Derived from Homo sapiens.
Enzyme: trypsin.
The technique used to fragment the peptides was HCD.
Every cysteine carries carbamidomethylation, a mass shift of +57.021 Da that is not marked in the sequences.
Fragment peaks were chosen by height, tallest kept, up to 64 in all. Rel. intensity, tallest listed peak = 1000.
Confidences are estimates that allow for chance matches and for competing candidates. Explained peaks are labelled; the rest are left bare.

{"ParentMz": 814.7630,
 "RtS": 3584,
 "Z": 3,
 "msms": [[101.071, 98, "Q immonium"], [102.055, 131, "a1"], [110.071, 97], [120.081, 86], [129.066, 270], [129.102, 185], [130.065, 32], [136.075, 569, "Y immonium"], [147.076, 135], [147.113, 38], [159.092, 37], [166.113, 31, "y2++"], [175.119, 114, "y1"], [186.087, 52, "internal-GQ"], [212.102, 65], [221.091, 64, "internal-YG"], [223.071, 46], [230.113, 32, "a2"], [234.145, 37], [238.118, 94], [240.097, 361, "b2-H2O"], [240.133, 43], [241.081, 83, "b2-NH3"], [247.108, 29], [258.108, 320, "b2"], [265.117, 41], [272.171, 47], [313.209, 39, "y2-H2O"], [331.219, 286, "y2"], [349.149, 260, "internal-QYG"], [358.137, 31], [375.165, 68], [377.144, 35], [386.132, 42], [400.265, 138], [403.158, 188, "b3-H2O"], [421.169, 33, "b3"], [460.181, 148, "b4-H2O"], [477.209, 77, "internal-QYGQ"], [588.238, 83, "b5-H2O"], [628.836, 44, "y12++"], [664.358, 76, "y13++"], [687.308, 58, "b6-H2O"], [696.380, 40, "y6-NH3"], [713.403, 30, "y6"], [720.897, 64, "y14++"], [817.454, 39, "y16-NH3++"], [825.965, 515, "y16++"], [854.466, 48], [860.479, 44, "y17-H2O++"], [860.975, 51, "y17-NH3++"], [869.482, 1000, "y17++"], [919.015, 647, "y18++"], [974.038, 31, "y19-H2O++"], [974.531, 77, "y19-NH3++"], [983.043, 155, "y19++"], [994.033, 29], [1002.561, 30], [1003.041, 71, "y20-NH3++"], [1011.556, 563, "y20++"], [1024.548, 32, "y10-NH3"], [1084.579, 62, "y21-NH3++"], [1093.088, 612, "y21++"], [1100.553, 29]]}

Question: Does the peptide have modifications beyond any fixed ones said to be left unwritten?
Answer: No modification to report.

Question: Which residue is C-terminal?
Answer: It is arginine (R).

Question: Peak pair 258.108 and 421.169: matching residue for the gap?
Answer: The gap equals 163.061 and corresponds to tyrosine (Y), which has a residue mass of 163.063.

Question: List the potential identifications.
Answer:
* EQYGQVSPLLASQGLASPGIDRR	99%

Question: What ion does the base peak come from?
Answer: m/z 869.482, ion y17++, the last 17 residues (SPLLASQGLASPGIDRR), charge 2+.